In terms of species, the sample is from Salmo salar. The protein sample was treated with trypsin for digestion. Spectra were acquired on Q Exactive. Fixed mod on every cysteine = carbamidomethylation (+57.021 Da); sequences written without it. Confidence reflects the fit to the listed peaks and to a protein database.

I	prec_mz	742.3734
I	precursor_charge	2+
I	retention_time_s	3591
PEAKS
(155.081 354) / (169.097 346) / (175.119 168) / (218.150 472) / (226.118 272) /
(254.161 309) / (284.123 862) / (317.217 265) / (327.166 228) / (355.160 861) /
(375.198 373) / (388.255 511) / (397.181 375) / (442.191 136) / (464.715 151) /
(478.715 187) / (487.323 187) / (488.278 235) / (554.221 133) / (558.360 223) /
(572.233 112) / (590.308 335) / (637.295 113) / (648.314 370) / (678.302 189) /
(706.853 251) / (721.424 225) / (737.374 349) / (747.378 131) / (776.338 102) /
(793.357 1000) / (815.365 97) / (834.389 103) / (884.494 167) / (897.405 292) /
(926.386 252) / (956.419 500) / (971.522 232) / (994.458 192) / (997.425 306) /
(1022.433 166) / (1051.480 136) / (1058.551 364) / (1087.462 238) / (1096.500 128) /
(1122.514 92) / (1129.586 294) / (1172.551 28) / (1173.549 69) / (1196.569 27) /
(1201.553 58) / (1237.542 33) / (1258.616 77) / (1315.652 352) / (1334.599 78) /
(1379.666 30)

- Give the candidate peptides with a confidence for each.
  APGEASSYYAVAVAK 99%

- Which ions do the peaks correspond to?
  155.081: int. PG, 169.097: b(2), 218.150: y(2), 226.118: b(3), 284.123: int. PGE, 317.217: y(3), 327.166: a(4), 355.160: b(4), 388.255: y(4), 442.191: int. PGEAS, 487.323: y(5), 558.360: y(6), 706.853: y(14) 2+, 721.424: y(7), 884.494: y(8), 926.386: b(9), 971.522: y(9), 997.425: b(10), 1058.551: y(10), 1096.500: b(11), 1129.586: y(11), 1315.652: y(13)

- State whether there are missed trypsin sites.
  No missed cleavages.